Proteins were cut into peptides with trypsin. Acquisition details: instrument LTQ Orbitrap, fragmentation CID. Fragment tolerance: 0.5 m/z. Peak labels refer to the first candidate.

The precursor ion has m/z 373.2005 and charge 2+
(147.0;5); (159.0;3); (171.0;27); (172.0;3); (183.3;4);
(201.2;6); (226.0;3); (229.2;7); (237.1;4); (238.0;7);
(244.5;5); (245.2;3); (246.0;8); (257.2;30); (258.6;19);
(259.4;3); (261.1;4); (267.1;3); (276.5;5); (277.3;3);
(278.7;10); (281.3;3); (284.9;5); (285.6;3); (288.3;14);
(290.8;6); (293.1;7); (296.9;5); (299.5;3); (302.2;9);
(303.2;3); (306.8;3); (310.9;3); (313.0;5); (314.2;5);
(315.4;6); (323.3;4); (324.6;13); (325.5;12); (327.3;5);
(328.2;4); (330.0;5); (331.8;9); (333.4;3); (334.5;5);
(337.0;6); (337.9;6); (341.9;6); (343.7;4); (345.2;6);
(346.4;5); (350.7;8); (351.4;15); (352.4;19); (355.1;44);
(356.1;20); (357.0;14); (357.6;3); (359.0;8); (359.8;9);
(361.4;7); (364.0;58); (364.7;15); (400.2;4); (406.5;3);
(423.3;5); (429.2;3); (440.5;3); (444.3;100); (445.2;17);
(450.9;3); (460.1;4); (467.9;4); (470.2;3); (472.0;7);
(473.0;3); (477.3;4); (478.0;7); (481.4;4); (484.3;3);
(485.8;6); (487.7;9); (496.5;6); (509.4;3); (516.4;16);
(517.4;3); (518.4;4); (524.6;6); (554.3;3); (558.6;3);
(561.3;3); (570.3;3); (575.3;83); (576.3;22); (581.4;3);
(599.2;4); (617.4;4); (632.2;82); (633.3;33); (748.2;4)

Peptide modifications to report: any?
No reportable modification.

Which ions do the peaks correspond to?
b(2) 171.0, y(5)^2 288.3, b(3) 302.2, parent-H2O^2 364.0, y(4) 444.3, y(4) 13C 445.2, b(5) 470.2, y(5) 575.3, y(5) 13C 576.3, b(6) 599.2, y(6) 632.2, y(6) 13C 633.3

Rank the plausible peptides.
LGMPAEK (fairly confident, 85%)

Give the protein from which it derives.
Pyruvate, phosphate dikinase (Tb11.02.4150, Q385E1), residues 667 to 673.

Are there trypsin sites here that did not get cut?
No site was missed.